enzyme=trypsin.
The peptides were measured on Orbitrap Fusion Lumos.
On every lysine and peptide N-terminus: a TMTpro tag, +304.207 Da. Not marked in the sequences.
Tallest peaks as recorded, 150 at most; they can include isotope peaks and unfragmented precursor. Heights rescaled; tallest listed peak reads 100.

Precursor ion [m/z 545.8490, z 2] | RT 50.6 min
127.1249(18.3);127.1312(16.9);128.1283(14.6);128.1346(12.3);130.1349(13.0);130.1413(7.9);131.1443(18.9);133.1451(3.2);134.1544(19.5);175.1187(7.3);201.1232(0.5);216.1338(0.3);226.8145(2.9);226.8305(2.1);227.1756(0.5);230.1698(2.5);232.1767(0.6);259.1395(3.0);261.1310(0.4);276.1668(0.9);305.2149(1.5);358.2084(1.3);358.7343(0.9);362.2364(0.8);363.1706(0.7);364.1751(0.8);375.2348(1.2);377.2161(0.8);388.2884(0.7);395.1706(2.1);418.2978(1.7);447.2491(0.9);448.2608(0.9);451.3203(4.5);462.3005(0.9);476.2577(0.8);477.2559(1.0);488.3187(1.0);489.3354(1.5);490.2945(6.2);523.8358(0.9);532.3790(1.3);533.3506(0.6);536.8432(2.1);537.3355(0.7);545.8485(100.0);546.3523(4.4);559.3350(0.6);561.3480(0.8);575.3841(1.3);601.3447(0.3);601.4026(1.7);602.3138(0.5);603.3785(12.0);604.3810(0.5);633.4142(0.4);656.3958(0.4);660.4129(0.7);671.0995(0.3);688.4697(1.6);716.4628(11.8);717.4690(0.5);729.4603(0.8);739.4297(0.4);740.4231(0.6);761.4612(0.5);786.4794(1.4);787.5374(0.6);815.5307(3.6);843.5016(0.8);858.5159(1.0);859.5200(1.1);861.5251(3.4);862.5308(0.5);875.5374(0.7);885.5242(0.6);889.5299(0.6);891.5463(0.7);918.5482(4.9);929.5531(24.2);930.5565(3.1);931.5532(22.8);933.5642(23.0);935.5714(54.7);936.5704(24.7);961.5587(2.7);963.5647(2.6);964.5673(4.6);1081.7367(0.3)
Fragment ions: reporter ion = 127.1249, reporter ion = 127.1312, reporter ion = 128.1283, reporter ion = 128.1346, reporter ion = 130.1349, reporter ion = 130.1413, reporter ion = 131.1443, reporter ion = 133.1451, reporter ion = 134.1544, y1 = 175.1187, y2-17 = 259.1395, y2 = 276.1668, intact tag = 305.2149, y3-17 = 358.2084, b1 = 362.2364, y3 = 375.2348, a2 = 462.3005, y4 = 488.3187, b2 = 490.2945, parent-18^2+ = 536.8432, parent-17^2+ = 537.3355, parent^2+ = 545.8485, parent^2+ isotope = 546.3523, a3 = 575.3841, y5 = 601.4026, b3 = 603.3785, b3 isotope = 604.3810, a4 = 688.4697, b4 = 716.4628, b4 isotope = 717.4690, y6 = 729.4603, a5 = 787.5374, b5 = 815.5307
Best match: GQLLVTR
Posterior probability: 99%
Formula: C42[13C]7H88N12[15N]2O13
Calculated monoisotopic mass: 1089.6831 Da
Share of listed intensity explained: 58%
Observed mass: 1089.683 Da
Order not shown by the fragments: none